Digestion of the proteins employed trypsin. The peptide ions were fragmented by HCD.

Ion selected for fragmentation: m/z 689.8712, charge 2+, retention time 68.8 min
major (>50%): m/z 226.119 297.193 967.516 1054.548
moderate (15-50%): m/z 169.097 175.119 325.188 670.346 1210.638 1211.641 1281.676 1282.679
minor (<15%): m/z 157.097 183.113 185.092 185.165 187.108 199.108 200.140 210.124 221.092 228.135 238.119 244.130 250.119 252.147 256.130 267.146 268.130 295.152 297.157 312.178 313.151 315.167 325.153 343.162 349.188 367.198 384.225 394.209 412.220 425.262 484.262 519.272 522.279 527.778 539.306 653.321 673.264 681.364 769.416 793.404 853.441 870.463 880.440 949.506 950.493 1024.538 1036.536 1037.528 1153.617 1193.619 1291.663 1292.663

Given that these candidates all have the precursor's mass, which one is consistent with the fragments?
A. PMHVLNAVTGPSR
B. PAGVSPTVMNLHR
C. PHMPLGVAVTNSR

Option B. Matched ions (b and y): 2 for A, 18 for B and 2 for C.

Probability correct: 99%
Marked peaks: 157.097 = int GV; 169.097 = b2; 175.119 = y1; 185.092 = int SP; 187.108 = int VS; 199.108 = int PT; 200.140 = int NL-28; 226.119 = b3; 228.135 = int NL; 244.130 = int GVS; 295.152 = y2-17; 297.193 = a4; 312.178 = y2; 315.167 = int AGVS; 325.188 = b4; 384.225 = a5; 394.209 = b5-18; 412.220 = b5; 425.262 = y3; 484.262 = y8^2; 522.279 = y4-17; 527.778 = y9^2; 539.306 = y4; 653.321 = y5-17; 670.346 = y5; 769.416 = y6; 853.441 = y7-17; 870.463 = y7; 949.506 = y8-18; 950.493 = y8-17; 967.516 = y8; 1036.536 = y9-18; 1037.528 = y9-17; 1054.548 = y9; 1153.617 = y10; 1193.619 = y11-17; 1210.638 = y11; 1211.641 = y11+i; 1281.676 = y12; 1282.679 = y12+i